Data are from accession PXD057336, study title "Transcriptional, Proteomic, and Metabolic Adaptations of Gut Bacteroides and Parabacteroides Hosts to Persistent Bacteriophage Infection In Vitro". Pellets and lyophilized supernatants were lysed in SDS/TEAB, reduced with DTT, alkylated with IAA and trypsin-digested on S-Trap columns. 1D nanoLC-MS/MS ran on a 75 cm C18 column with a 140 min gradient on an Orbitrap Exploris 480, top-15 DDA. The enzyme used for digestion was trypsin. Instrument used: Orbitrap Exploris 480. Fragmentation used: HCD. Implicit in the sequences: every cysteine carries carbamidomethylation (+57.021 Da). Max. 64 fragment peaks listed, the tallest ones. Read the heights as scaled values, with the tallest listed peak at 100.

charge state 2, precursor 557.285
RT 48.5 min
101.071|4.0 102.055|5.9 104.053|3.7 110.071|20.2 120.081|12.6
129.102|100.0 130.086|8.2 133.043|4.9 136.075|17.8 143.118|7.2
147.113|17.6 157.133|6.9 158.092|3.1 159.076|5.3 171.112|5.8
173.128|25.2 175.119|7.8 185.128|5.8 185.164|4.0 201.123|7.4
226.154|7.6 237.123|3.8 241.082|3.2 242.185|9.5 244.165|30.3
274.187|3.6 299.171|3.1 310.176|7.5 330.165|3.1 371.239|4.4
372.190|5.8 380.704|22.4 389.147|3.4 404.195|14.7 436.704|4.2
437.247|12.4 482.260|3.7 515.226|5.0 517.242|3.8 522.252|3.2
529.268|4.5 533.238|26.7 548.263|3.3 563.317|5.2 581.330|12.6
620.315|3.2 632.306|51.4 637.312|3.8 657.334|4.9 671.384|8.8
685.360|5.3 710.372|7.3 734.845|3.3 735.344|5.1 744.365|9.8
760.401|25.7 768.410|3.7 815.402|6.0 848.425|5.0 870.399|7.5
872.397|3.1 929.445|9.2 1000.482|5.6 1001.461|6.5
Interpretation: [-17.0265]-QEIKVECPK
Confidence: almost certain, 99%
Mods: cyclisation to pyroglutamate on the N-terminus; Elemental formula: C48H80N12O16S; Intensity explained: 59%; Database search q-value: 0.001; Residues the ladder does not order: Q1-E2
Assigned peaks: 147.11 = y1, 244.17 = y2, 404.20 = y3, 533.24 = y4, 632.31 = y5, 760.40 = y6, 380.70 = y6²⁺, 437.25 = y7²⁺, 241.08 = b2, 482.26 = b4, 581.33 = b5, 710.37 = b6, 870.40 = b7, 129.10 = y1-H2O, 130.09 = y1-NH3, 226.15 = y2-H2O, 515.23 = y4-H2O, 372.19 = y6-NH3²⁺, 563.32 = b5-H2O, 389.15 = internal-VEC, 517.24 = internal-KVEC, 101.07 = Q immonium, 102.06 = E immonium, 133.04 = C(cam) immonium